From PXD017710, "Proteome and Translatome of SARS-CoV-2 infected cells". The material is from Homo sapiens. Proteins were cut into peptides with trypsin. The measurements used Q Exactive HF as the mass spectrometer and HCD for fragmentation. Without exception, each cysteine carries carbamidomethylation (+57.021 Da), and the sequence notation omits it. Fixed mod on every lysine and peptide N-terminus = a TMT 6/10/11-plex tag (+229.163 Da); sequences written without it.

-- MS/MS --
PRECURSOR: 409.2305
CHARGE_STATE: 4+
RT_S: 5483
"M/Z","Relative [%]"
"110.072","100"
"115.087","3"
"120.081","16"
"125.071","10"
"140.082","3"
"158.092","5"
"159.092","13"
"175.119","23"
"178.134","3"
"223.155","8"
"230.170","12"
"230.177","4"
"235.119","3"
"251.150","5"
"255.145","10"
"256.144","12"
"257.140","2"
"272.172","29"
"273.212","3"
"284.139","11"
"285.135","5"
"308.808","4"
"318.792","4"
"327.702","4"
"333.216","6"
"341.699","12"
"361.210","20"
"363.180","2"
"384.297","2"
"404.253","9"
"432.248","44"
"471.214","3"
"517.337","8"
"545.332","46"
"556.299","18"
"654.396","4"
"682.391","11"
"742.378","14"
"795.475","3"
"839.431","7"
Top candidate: MALHLPWFHPR (99%)
Modifications: only the fixed ones; Molecular formula: C76[13C]4H117N20[15N]O14S; Calculated mass: 1632.8914 Da; Precursor mass error: +0.9 ppm; Intensity explained: 92%; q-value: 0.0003; Taxon: Homo sapiens; Neutral mass: 1632.893 Da; Order taken from the database: F8-H9
Marked peaks: 175.119 -> y1 +R, 272.172 -> y2 +P, 556.299 -> y4 +FH, 742.378 -> y5 +W, 839.431 -> y6 +P, 361.210 -> b1 +M, 432.248 -> b2 +A, 545.332 -> b3 +L, 682.391 -> b4 +H, 341.699 -> b4++, 795.475 -> b5 +L, 158.092 -> y1-NH3, 255.145 -> y2-NH3, 363.180 -> y5-NH3++, 333.216 -> a1, 404.253 -> a2, 517.337 -> a3, 654.396 -> a4, 223.155 -> int LH-CO, 235.119 -> int HP, 251.150 -> int LH, 256.144 -> int PW-CO, 257.140 -> int FH-CO, 284.139 -> int PW, 285.135 -> int FH, 471.214 -> int WFH, 110.072 -> immonium H, 120.081 -> immonium F, 159.092 -> immonium W, 230.170 -> cleaved tag